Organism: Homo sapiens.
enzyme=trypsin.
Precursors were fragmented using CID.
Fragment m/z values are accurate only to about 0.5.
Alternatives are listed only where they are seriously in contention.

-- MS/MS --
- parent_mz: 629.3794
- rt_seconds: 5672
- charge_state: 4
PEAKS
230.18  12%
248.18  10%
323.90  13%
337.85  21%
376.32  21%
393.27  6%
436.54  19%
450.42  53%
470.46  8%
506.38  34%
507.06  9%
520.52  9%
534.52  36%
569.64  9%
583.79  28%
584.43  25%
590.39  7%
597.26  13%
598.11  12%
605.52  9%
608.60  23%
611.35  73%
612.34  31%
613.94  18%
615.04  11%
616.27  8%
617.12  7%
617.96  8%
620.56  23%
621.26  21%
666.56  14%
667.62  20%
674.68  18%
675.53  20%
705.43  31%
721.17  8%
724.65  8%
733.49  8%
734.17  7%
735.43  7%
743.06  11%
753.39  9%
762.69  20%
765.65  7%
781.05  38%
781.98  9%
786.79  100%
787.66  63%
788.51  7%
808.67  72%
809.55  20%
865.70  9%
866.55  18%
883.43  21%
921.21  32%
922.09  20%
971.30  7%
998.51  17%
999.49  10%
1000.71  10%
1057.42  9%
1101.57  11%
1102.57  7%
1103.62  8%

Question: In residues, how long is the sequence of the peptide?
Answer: 19 residues.

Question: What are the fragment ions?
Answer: b2^2 (337.85); b4^2 or y12^3 (450.42); b10^3 (506.38); b6^2 (534.52); b7^2 (583.79); y5-NH3 (611.35); y5-NH3+i (612.34); b15^3 (667.62); b16^3 (705.43); y13^2 (724.65); b18^3 (781.05); y15^2 (808.67); y8-H2O (883.43); y17^2 (921.21); y9 (998.51); y9+i (999.49); b16^2 (1057.42)

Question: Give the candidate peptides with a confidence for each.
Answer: (tmt)-SK(tmt)PQPAVPPRPSADLILNR (prob. 95%)

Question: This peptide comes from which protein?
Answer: Putative neutrophil cytosol factor 1B (NCF1B, A6NI72), residues 360 to 378 (not unique: other genes encoding it, 2).

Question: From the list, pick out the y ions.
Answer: y9, y13, y15 and y17.

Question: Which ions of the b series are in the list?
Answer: b2, b6, b7, b10, b15, b16 and b18.

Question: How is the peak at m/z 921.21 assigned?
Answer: The peak at m/z 921.21 is y17^2: the last 17 residues (PQPAVPPRPSADLILNR), charge 2+.